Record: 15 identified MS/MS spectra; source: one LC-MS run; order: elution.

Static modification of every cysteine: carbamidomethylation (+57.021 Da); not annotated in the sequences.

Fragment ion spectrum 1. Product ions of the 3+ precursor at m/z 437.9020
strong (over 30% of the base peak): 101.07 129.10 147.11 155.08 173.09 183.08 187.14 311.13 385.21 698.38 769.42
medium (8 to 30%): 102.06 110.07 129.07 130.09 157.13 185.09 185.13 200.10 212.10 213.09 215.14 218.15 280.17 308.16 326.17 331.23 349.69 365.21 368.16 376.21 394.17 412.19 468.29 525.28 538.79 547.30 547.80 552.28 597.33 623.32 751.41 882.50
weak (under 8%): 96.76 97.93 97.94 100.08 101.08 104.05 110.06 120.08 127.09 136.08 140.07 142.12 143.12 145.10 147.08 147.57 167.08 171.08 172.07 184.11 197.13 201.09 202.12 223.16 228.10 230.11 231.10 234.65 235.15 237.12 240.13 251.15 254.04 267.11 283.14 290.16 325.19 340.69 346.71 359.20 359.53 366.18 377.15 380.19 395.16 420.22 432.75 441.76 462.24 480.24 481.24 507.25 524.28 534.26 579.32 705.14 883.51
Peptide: EAQTIATEHLAK 0.99
Mods: none
Monoisotopic mass: 1310.6830 Da
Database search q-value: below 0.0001
Observed mass: 1310.684 Da
Fragment ions:
101.07  immonium Q
102.06  a1
110.07  immonium H
129.10  y1-H2O
130.09  y1-NH3
147.11  y1
157.13  internal IA-CO
173.09  a2
183.08  b2-H2O
185.13  internal IA
187.14  internal TI-CO
197.13  internal TI-H2O
200.10  internal AQ
201.09  b2
202.12  internal QT-CO
212.10  internal QT-H2O
213.09  internal TE-H2O
215.14  internal TI
218.15  y2
223.16  internal HL-CO
230.11  internal QT
231.10  internal TE
234.65  y4^2
251.15  internal HL
267.11  internal EH
290.16  y5-H2O^2
311.13  b3-H2O
331.23  y3
340.69  y6-H2O^2
349.69  y6^2
368.16  internal TEH
376.21  y7-H2O^2
380.19  internal EHL
385.21  y7^2
412.19  b4-H2O
432.75  y8-H2O^2
441.76  y8^2
468.29  y4
481.24  internal TEHL
547.30  y10-H2O^2
547.80  y10-NH3^2
579.32  y5-H2O
597.33  y5
698.38  y6
751.41  y7-H2O
769.42  y7
882.50  y8

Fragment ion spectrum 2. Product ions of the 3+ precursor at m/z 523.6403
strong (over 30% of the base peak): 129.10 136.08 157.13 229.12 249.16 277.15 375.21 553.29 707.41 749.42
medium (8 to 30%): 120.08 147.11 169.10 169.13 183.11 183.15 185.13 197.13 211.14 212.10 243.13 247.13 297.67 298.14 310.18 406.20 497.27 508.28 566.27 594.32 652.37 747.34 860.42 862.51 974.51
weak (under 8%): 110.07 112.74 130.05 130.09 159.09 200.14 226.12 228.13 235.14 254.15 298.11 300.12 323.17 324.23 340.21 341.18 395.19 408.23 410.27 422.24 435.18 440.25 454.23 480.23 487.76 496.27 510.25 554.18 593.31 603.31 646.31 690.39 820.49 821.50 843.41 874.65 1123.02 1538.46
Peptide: AKPAEPILPVGSVYK 0.99
Mods: none
Monoisotopic mass: 1567.8974 Da
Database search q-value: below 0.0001
Observed mass: 1567.899 Da
Fragment ions:
129.10  y1-H2O
130.09  y1-NH3
136.08  immonium Y
147.11  y1
169.10  internal PA
169.13  internal PV-CO
183.11  b2-NH3
183.15  internal PI-CO
197.13  internal PV
200.14  b2
211.14  internal PI
254.15  internal PVG
277.15  y5^2
297.67  b6^2
298.14  internal PAE
310.18  y2
324.23  internal PIL
341.18  internal PVGS
375.21  y7^2
395.19  internal PAEP
440.25  internal PVGSV
496.27  y4
497.27  b5
508.28  internal PAEPI
553.29  y5
594.32  b6
603.31  internal PVGSVY
652.37  y6
690.39  b7-NH3
707.41  b7
749.42  y7
820.49  b8
862.51  y8

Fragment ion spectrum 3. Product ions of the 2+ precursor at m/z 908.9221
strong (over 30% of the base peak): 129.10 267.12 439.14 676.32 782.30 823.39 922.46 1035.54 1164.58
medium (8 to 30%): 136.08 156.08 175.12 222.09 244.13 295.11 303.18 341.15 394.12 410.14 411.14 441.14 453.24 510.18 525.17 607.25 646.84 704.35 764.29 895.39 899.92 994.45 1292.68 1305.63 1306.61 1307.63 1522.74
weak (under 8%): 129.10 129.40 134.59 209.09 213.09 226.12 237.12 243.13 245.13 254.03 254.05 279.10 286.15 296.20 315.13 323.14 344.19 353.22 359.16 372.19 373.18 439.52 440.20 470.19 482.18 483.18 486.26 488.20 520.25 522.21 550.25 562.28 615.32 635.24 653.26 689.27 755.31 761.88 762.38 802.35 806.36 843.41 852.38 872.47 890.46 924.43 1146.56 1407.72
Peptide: MYDDKEIVFNCVQR 0.99
Mods: only the fixed ones
Monoisotopic mass: 1815.8284 Da
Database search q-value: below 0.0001
Observed mass: 1815.830 Da
Fragment ions:
136.08  immonium Y
175.12  y1
243.13  internal EI
244.13  internal DK
267.12  a2
279.10  internal YD
286.15  y2-NH3
295.11  b2
303.18  y2
359.16  internal DDK
394.12  internal YDD
410.14  b3
525.17  b4
562.28  y4
635.24  b5-H2O
646.84  y10^2
653.26  b5
676.32  y5
704.35  y11^2
761.88  y12^2
762.38  y12^2+i
764.29  b6-H2O
782.30  b6
806.36  y6-NH3
823.39  y6
843.41  y13^2
895.39  b7
899.92  precursor-H2O^2
922.46  y7
994.45  b8
1035.54  y8
1146.56  y9-H2O
1164.58  y9
1292.68  y10
1407.72  y11
1522.74  y12

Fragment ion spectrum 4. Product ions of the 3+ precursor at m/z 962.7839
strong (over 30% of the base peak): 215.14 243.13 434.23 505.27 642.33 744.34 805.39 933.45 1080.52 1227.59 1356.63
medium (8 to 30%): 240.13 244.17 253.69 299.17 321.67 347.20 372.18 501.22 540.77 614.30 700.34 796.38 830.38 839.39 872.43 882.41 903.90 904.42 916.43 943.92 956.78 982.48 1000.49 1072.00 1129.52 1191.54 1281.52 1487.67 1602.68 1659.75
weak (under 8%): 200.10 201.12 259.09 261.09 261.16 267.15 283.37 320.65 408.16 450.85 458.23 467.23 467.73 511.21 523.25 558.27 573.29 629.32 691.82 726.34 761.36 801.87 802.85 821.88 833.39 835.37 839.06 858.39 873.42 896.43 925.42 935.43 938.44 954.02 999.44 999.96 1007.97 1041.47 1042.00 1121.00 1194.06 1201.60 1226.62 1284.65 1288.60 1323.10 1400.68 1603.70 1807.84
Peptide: LEEEKDKQGNLDMEFFQYHASTAR 0.99
Mods: none
Monoisotopic mass: 2885.3290 Da
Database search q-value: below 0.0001
Observed mass: 2885.330 Da
Fragment ions:
215.14  a2
243.13  b2
259.09  internal EE
261.09  internal ME
321.67  y6^2
347.20  y3
372.18  b3
408.16  internal MEF
434.23  y4
458.23  y8-H2O^2
467.23  y8^2
501.22  b4
505.27  y5
540.77  y9^2
614.30  y10^2
642.33  y6
691.82  b12-NH3^2
700.34  b12^2
726.34  b6-H2O
744.34  b6
805.39  y7
830.38  b14^2
839.06  y21^3
839.39  y21^3+i
858.39  y14^2
872.43  b7
903.90  b15^2
916.43  y8-NH3
933.45  y8
943.92  y16^2
956.78  precursor-H2O^3
982.48  b8-H2O
999.44  y17-NH3^2
1000.49  b8
1007.97  y17^2
1041.47  b17^2
1072.00  y18^2
1080.52  y9
1121.00  y19-NH3^2
1129.52  y19^2
1191.54  b19^2
1227.59  y10
1284.65  b11
1356.63  y11
1487.67  y12
1602.68  y13
1659.75  b14

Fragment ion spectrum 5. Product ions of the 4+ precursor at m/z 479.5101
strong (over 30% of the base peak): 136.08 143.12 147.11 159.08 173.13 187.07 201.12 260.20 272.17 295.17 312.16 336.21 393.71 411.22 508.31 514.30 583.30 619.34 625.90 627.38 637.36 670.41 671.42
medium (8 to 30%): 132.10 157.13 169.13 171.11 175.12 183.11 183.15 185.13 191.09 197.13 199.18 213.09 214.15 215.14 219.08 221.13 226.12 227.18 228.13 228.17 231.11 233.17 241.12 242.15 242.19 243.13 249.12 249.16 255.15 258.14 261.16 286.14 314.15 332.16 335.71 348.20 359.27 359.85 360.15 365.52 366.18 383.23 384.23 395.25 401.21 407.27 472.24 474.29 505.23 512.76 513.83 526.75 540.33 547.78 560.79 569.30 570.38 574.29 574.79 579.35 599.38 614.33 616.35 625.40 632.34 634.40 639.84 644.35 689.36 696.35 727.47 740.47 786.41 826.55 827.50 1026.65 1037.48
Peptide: KDLDKEHIDAIETFLK 0.99
Mods: none
Monoisotopic mass: 1914.0098 Da
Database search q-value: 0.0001
Observed mass: 1914.011 Da
Fragment ions:
147.11  y1
226.12  b2-H2O
242.19  y2-H2O
260.20  y2
365.52  b9^3
407.27  y3
472.24  b4
508.31  y4
547.78  b9^2
574.29  b10-H2O^2
574.79  b10-NH3^2
583.30  b10^2
619.34  y5-H2O
637.36  y5
639.84  b11^2
Further peaks fit a co-eluting peptide: DAVPVDVKI, charge 2, m/z 478.28; its peaks: y1 132.10, b2 187.07, b3 286.14, y3 359.27, y4 474.29, y6 670.41

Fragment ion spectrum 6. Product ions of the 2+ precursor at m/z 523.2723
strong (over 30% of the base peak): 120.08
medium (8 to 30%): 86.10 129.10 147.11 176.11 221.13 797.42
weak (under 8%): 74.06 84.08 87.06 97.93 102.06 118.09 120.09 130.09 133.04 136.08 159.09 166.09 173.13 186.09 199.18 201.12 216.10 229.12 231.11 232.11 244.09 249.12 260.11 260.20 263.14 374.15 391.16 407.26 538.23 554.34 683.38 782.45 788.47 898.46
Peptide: FTNEFFIK 0.99
Mods: none
Monoisotopic mass: 1044.5280 Da
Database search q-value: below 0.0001
Observed mass: 1044.530 Da
Fragment ions:
74.06  immonium T
84.08  immonium K-NH3
86.10  immonium L/I
87.06  immonium N
102.06  immonium E
120.08  immonium F
129.10  y1-H2O
130.09  y1-NH3
147.11  y1
216.10  internal TN
221.13  a2
231.11  b2-H2O
244.09  internal NE
249.12  b2
260.20  y2
391.16  internal NEF
407.26  y3
538.23  internal NEFF
554.34  y4
683.38  y5
797.42  y6
898.46  y7

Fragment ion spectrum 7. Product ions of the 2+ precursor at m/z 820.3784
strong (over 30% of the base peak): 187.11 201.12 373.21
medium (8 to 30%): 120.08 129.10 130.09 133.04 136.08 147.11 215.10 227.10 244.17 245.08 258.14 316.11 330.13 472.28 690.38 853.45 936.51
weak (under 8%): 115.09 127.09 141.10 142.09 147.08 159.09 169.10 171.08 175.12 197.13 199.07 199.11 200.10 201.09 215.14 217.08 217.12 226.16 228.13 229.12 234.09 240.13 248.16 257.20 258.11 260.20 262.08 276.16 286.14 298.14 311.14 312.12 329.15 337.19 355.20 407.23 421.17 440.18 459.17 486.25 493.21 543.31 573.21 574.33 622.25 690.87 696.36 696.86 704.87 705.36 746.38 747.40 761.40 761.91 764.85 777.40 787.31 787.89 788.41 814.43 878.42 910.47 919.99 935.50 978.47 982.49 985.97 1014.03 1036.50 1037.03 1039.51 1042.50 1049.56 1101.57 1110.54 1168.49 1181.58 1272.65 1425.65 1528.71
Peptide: DVDEAQEYFAVPEK 0.99
Mods: none
Monoisotopic mass: 1638.7413 Da
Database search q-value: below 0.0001
Observed mass: 1638.742 Da
Fragment ions:
120.08  immonium F
129.10  y1-H2O
130.09  y1-NH3
136.08  immonium Y
147.11  y1
187.11  a2
197.13  internal VP
199.11  internal PE-CO
200.10  internal AQ
201.09  internal EA
215.10  b2
217.08  internal DE-CO
227.10  internal PE
245.08  internal DE
258.11  internal QE
258.14  y2-H2O
276.16  y2
311.14  internal EAQ-H2O
312.12  b3-H2O
316.11  internal DEA
329.15  internal EAQ
330.13  b3
355.20  y3-H2O
373.21  y3
421.17  internal QEY
440.18  internal EYF
459.17  b4
472.28  y4
543.31  y5
690.38  y6
787.31  b7
853.45  y7
982.49  y8
1110.54  y9
1168.49  b10
1181.58  y10
1425.65  y12

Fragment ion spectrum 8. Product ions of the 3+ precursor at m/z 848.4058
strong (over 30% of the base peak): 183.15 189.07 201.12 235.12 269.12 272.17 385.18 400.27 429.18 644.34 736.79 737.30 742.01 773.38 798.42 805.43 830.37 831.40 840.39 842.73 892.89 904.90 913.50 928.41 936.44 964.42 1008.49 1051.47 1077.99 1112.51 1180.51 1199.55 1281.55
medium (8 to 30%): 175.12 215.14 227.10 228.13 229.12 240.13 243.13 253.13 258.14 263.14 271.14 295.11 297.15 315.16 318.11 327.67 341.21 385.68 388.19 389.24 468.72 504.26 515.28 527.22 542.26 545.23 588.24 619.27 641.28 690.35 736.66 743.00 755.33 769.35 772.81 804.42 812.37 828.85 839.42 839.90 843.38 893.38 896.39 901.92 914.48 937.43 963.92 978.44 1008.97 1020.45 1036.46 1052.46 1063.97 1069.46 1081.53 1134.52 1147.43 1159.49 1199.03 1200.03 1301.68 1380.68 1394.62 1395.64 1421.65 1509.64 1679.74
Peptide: RPERDDWGCGQDAIQAALDLEK 0.99
Mods: only the fixed ones
Monoisotopic mass: 2542.1870 Da
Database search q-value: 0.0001
Observed mass: 2542.196 Da
Fragment ions:
258.14  y2-H2O
271.14  internal QAA
327.67  b5^2
385.18  b6^2
389.24  y3
504.26  y4
736.79  b12^2
769.35  b6
828.85  b14^2
842.73  precursor-NH3^3
892.89  b15^2
928.41  b16^2
936.44  y17-H2O^2
937.43  b7-H2O
963.92  b17^2
964.42  b17^2+i
1020.45  b18^2
1069.46  b19-NH3^2
1077.99  b19^2
1134.52  b20^2
1199.03  b21^2

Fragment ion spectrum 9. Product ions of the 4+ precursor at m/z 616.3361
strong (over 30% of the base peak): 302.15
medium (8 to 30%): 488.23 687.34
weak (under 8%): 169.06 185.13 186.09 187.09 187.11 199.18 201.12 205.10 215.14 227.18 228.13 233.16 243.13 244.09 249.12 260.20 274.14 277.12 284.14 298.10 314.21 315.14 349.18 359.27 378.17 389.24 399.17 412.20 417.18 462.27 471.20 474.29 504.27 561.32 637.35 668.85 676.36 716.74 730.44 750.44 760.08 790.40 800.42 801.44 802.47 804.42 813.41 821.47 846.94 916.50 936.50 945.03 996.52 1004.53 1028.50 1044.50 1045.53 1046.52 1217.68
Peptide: ANEFIEVGKKEPALDALYDVIK 0.90
Mods: none
Monoisotopic mass: 2461.3104 Da
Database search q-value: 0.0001
Observed mass: 2461.315 Da
Fragment ions:
169.06  b2-NH3
186.09  b2
260.20  y2
298.10  b3-NH3
359.27  y3
474.29  y4
637.35  y5
716.74  y19^3
750.44  y6
821.47  y7
936.50  y8
1217.68  y11

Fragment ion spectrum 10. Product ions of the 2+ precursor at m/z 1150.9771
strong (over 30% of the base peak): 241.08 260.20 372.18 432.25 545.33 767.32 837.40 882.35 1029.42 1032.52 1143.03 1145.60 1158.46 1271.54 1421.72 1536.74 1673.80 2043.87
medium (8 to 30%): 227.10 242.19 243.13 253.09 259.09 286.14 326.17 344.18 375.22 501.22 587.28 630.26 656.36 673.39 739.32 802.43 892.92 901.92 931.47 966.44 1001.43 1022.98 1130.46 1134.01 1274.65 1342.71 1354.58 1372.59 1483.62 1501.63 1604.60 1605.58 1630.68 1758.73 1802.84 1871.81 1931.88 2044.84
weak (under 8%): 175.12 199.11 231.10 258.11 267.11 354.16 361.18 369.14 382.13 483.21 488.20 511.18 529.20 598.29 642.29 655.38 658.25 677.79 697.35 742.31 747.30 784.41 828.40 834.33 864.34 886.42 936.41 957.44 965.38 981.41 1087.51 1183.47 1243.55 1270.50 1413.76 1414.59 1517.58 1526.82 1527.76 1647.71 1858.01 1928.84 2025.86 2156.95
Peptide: [Gln->pyro-Glu]-QIFPEVSSCSSDFSCPEGER 0.90
Mods: cyclisation to pyroglutamate on the N-terminus
Monoisotopic mass: 2299.9362 Da
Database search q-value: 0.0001
Observed mass: 2299.940 Da
Fragment ions:
175.12  y1
361.18  y3
587.28  y5
598.29  b5
697.35  b6
747.30  y6
834.33  y7
965.38  y17^2
981.41  y8
1183.47  y10
1270.50  y11
1517.58  y13
1604.60  y14

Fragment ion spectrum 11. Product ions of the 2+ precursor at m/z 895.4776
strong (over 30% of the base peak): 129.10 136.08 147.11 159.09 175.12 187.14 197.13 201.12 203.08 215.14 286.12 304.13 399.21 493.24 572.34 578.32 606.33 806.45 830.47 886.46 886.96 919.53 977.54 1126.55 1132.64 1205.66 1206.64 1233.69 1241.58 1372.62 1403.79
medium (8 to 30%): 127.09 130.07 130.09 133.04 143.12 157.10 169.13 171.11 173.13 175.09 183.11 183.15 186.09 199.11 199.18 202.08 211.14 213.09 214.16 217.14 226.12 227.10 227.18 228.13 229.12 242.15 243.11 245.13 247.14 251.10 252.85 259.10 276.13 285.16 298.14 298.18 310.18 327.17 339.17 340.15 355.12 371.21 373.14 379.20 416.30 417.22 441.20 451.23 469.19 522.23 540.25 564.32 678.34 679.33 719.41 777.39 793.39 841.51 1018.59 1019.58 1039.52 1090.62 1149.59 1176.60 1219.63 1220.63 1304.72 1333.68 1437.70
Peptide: QEDLVDLFGELDKIR 0.90
Mods: none
Monoisotopic mass: 1788.9258 Da
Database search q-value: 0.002
Observed mass: 1788.941 Da
Fragment ions:
175.12  y1
355.12  b3-H2O
373.14  b3
416.30  y3
469.19  b4-NH3
830.47  y7
886.46  precursor-H2O^2
886.96  precursor-NH3^2
977.54  y8
1090.62  y9
1205.66  y10
1304.72  y11

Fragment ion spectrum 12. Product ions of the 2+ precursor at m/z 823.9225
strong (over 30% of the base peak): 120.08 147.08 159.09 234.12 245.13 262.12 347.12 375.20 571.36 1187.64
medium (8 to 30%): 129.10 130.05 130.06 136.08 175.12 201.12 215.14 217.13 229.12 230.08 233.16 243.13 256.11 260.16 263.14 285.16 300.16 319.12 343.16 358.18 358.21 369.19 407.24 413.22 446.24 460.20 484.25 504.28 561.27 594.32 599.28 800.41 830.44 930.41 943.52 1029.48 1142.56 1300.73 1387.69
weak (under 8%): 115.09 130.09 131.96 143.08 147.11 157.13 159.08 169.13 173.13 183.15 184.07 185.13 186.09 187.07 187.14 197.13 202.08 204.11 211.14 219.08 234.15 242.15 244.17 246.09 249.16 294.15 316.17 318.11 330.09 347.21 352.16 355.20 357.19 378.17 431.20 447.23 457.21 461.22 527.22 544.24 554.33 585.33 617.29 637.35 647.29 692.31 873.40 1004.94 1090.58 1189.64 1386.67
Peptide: WCIPFLGSDPSIVR 0.99
Mods: only the fixed ones
Monoisotopic mass: 1645.8286 Da
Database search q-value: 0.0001
Observed mass: 1645.830 Da
Fragment ions:
120.08  immonium F
159.09  immonium W
175.12  y1
319.12  a2
347.12  b2
358.21  internal IPF
460.20  b3
554.33  y5-NH3
571.36  y5
594.32  y11^2
617.29  internal PFLGSD
830.44  y8
943.52  y9
1090.58  y10
1187.64  y11
1300.73  y12

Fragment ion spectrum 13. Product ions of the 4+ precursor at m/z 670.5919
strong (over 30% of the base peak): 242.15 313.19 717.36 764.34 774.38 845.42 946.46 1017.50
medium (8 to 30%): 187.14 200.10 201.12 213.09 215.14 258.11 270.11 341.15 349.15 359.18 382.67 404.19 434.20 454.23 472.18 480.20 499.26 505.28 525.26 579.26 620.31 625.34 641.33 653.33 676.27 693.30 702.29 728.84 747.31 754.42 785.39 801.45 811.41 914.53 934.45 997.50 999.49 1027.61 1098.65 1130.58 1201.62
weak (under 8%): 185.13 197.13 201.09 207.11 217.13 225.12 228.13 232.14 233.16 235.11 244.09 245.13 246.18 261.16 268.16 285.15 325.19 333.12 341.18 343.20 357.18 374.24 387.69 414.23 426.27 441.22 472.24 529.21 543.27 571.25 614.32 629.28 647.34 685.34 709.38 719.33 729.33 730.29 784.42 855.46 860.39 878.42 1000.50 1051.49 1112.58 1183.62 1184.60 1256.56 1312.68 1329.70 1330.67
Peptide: NRLDAAINELLSLSENDWALERH 0.90
Mods: none
Monoisotopic mass: 2678.3412 Da
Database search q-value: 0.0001
Observed mass: 2678.338 Da
Fragment ions:
441.22  y3
499.26  b4
625.34  y5
641.33  b6
647.34  b12-NH3^2
685.34  y11^2
728.84  y12^2
754.42  b7
785.39  y13^2
811.41  y6
997.50  b9
1184.60  b21^2
1256.56  y10

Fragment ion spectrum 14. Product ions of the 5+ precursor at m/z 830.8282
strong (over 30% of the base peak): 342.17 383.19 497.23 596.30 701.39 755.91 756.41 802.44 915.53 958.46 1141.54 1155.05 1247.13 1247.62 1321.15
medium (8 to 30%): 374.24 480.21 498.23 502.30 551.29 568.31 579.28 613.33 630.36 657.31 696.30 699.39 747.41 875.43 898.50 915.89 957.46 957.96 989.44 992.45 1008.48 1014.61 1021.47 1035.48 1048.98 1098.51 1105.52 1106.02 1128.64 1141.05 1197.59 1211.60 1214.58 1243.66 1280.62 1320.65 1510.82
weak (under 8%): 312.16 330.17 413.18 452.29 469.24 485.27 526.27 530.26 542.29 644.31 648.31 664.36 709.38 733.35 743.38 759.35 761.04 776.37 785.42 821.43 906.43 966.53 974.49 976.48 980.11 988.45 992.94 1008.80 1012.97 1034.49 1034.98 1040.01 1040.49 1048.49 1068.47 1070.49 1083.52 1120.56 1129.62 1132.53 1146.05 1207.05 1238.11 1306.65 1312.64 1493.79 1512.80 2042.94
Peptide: VIDSGPNDHVFVFFSDHGAPGLIAFPGLDNVLTAQQLNK 0.90
Mods: none
Monoisotopic mass: 4149.0960 Da
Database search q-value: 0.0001
Observed mass: 4149.105 Da
Fragment ions:
374.24  y3
383.19  internal PGLD
452.29  internal PGLIA
485.27  y4-NH3
497.23  internal PGLDN
502.30  y4
551.29  b6-H2O
596.30  internal PGLDNV
613.33  y5-NH3
630.36  y5
701.39  y6
747.41  y14-NH3^2
755.91  y14^2
756.41  y14^2+i
785.42  y7-NH3
802.44  y7
898.50  y8-NH3
915.53  y8
1012.97  b19-NH3^2
1014.61  y9
1021.47  b19^2
1034.49  b10
1098.51  b21^2
1128.64  y10
1146.05  b22-H2O^2
1155.05  b22^2
1211.60  b23^2
1238.11  b24-H2O^2
1243.66  y11
1247.13  b24^2
1280.62  b12
1320.65  b25^2
1321.15  b25^2+i
1493.79  y14-NH3
1510.82  y14

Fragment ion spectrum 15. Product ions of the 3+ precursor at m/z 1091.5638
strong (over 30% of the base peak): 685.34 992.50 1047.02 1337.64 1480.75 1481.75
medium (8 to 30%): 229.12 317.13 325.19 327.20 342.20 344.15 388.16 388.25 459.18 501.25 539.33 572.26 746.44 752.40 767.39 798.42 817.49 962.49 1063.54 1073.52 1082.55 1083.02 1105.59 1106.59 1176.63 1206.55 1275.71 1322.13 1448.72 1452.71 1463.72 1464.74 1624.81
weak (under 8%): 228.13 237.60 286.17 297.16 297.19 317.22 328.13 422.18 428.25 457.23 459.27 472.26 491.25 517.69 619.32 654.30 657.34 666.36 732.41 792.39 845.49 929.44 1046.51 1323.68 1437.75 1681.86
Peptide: GVTLGTNPISVAAPAQNGDSFVLDMATSAVALGK 0.90
Mods: none
Monoisotopic mass: 3271.6758 Da
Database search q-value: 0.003
Observed mass: 3271.670 Da
Fragment ions:
317.22  y3
388.25  y4
428.25  b5
746.44  y8
817.49  y9
962.49  y19^2
1046.51  y21^2
1063.54  y11
1073.52  y22-NH3^2
1176.63  y12
1275.71  y13
1624.81  y16
1681.86  y17

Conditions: Sample: Nematostella vectensis. The study compares proteomes, especially toxin abundances, across life stages of the sea anemone Nematostella vectensis. Unfertilized eggs (4 replicates) were re-run separately from other stages to avoid carry-over of abundant adult toxins, and one adult female sample was re-run for comparability with the earlier dataset. For digestion, trypsin was used. Spectra were acquired by HCD fragmentation; the instrument was Q Exactive.